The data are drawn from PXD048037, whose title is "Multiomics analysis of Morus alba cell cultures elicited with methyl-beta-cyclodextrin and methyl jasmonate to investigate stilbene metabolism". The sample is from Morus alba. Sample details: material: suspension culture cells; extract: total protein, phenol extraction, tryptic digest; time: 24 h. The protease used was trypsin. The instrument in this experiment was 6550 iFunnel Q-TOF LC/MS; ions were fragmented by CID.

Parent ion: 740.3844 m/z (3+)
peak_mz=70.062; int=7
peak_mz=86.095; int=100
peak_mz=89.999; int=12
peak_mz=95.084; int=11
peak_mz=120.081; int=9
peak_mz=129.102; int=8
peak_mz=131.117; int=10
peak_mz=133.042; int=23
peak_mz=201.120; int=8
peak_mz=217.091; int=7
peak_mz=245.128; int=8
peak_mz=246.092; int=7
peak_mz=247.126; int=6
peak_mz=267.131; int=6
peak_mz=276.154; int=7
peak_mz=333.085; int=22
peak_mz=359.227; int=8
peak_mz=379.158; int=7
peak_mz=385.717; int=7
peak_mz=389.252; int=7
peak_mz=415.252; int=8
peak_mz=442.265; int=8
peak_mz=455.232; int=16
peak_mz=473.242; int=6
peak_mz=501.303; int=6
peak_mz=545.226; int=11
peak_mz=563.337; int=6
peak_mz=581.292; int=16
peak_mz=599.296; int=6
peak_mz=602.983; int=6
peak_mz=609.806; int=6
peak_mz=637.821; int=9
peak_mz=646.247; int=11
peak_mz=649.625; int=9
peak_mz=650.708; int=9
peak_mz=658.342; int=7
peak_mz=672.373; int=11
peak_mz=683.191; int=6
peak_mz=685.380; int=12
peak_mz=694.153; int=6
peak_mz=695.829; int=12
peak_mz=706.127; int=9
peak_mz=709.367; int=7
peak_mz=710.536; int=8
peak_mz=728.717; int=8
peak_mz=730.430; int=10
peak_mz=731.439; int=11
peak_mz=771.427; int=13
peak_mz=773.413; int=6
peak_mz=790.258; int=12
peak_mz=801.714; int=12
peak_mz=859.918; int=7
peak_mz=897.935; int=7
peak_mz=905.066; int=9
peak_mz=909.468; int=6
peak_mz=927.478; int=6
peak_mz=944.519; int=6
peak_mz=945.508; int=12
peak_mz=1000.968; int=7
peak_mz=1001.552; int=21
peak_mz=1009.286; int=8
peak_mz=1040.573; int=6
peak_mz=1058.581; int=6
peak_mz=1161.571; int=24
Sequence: AKIESELSSIC[+57.0215]GDVLDLLEK - secure
Mods: carbamidomethylation on C11 | Formula: C95H163N23O35S | Error: -4.0 ppm | Intensity explained: 46% | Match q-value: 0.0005 | Observed mass: 2218.131 Da | Order not fixed by the main ion series: A1-E4, S5-E6, L15-L18, E19-K20
Fragment matches: 86.095 imm. L/I, 129.102 y1-H2O, 133.042 imm. C(cam), 276.154 y2, 333.085 internal C[+57.0215]GD, 415.252 y7++, 442.265 b4, 473.242 b9++, 581.292 y10++, 609.806 b11++, 658.342 b6, 695.829 b13++, 730.430 y6, 771.427 b7, 927.478 b9-H2O, 944.519 y8, 1001.552 y9, 1040.573 b10-H2O, 1058.581 b10, 1161.571 y10